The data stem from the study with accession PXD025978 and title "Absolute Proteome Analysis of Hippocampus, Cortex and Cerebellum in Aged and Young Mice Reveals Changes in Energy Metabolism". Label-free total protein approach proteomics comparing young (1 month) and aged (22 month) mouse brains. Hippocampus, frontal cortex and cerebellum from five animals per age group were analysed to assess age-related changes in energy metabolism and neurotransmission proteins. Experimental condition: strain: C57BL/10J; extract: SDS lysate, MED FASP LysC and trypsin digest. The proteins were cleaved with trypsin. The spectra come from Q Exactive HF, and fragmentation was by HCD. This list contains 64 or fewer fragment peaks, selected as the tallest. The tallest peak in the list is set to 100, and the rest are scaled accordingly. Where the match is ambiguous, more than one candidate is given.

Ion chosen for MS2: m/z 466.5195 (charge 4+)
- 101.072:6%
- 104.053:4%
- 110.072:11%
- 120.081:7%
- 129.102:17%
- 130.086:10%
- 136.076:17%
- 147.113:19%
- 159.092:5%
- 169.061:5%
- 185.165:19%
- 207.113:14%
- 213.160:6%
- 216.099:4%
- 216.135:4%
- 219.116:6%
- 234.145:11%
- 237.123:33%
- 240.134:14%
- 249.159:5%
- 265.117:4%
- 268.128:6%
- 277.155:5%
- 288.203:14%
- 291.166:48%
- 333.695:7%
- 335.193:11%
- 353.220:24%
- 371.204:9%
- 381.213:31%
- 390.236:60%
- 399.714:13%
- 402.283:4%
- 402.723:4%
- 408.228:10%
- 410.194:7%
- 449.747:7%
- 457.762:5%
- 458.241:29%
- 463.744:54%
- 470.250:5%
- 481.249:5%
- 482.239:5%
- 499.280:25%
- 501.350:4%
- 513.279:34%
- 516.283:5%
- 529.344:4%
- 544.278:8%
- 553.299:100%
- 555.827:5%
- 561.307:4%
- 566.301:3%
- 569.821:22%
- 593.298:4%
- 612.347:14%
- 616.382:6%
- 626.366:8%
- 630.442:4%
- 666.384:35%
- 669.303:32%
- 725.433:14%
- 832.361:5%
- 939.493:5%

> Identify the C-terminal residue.
K = lysine.

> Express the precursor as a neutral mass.
1862.049 Da. Working: subtract the proton mass 1.00728 from the m/z, then multiply by 4.

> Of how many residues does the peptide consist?
A total of 15 residues.

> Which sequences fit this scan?
RRQLDEQVLLLQHSK (prob. 0.99)

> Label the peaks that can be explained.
[(147.11, "y1"), (234.15, "y2"), (371.20, "y3"), (612.35, "y5"), (725.43, "y6"), (335.19, "b5^2"), (399.71, "b6^2"), (463.74, "b7^2"), (513.28, "b8^2"), (569.82, "b9^2"), (626.37, "b10^2"), (129.10, "y1-H2O"), (130.09, "y1-NH3"), (216.14, "y2-H2O"), (481.25, "y4-H2O"), (482.24, "y4-NH3"), (561.31, "b9-NH3^2"), (101.07, "immonium Q"), (110.07, "immonium H")]

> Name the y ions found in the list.
y1, y2, y3, y5 and y6.

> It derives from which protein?
PALM2-AKAP2 fusion protein (Pakap, O54931), residues 28 to 42.

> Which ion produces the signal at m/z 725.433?
The peak at m/z 725.433 comes from y6, that is, the last 6 residues (LLQHSK), charge 1+.

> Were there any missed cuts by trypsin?
Yes, 2; the enzyme did not cut after R1 and R2.